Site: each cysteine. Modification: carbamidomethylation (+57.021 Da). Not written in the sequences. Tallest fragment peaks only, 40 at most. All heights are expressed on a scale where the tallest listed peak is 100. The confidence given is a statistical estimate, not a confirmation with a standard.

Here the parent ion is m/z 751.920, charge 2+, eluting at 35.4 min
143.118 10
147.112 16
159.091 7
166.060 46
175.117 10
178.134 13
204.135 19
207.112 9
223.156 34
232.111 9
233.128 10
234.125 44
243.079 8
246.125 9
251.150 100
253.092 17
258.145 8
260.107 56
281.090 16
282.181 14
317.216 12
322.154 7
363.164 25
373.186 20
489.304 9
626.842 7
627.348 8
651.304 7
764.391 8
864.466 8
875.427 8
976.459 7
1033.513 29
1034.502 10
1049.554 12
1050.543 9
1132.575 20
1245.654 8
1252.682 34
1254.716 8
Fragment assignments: 147.112 is y1, 204.135 is y2, 317.216 is y3, 489.304 is y5, 864.466 is y8, 1252.682 is y11, 626.842 is y11++, 251.150 is b2, 223.156 is a2, 764.391 is internal PYKDFI, 627.348 is y11++ isotope
Potential peptides:
  LHPYKDFIATLGK [almost certain]
Matched intensity: 36%
Bonds covered: 6 of 12
Protein match: Prostatic acid phosphatase (ACP3, P15309)
Position in protein: 181-193
Species: Homo sapiens
Observed mass: 1501.825 Da
Residues the ladder does not order: L1-H2, P3-K5, D6-I8, A9-T10

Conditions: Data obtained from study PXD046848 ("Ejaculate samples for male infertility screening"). Sampled organism(s): Homo sapiens. Sample details: material: seminal plasma; clinical group: healthy normozoospermic fertile. Cleaved with trypsin. Instrument for these spectra: Q Exactive HF.